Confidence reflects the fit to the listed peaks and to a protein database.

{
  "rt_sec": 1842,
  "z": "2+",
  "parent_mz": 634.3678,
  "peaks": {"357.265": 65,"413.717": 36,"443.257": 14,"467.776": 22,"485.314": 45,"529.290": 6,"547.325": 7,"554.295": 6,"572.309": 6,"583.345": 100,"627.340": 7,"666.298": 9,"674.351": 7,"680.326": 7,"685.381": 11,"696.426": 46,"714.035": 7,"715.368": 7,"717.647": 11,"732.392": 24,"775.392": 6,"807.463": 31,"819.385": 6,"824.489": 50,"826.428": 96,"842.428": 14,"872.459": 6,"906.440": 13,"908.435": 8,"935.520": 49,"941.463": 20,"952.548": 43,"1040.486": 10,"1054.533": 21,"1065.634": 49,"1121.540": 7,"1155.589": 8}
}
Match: TTLQQLPEPIK
Reliability: 0.99
Modifications: none | Molecular formula: C57H98N14O18 | Bond coverage: 5 of 10 | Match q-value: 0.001 | Precursor neutral mass: 1266.721 Da | Cleavage: one end was not made by the enzyme | Order not fixed by the main ion series: P7-K11
Assignments: y(5) (583.345), y(7) (824.489), y(8)-NH3 (935.520), y(9) (1065.634), y(6) (696.426), y(8) (952.548), y(7)-NH3 (807.463), y(8)-H2O²⁺ (467.776), b(6) (685.381), b(5)-H2O (554.295), b(5) (572.309)

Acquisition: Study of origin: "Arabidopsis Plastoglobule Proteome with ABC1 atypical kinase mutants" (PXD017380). The sample material stems from Arabidopsis thaliana. Recorded for this sample: strain: Col-0; time: 2.5 weeks growth; medium: soil, 16 hour photoperiod. Enzymatic digestion was performed using trypsin. For these measurements the instrument was Q Exactive.